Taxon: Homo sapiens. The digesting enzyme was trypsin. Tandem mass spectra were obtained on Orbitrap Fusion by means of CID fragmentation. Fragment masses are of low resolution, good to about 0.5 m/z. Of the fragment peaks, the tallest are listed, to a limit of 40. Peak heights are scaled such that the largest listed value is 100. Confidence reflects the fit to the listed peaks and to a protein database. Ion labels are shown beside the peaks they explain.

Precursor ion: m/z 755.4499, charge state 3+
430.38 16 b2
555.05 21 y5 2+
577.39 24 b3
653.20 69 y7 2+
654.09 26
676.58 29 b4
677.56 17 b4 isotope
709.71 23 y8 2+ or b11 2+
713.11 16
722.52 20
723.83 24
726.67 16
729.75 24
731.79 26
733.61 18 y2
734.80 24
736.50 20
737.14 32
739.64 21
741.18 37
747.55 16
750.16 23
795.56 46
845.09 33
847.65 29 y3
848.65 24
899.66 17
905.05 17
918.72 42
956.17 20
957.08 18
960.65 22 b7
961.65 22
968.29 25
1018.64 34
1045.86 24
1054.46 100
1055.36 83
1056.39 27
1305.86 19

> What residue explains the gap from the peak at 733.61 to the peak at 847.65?
Gap: 114.04 | Match: asparagine (N) | Residue mass: 114.04

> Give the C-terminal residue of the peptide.
K, that is, lysine.

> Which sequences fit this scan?
[+229.1629]-TVFVGNLPVTC[+57.0215]NK[+229.1629]K[+229.1629] (confidence 99%)

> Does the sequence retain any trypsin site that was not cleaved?
The peptide has 1, after K13.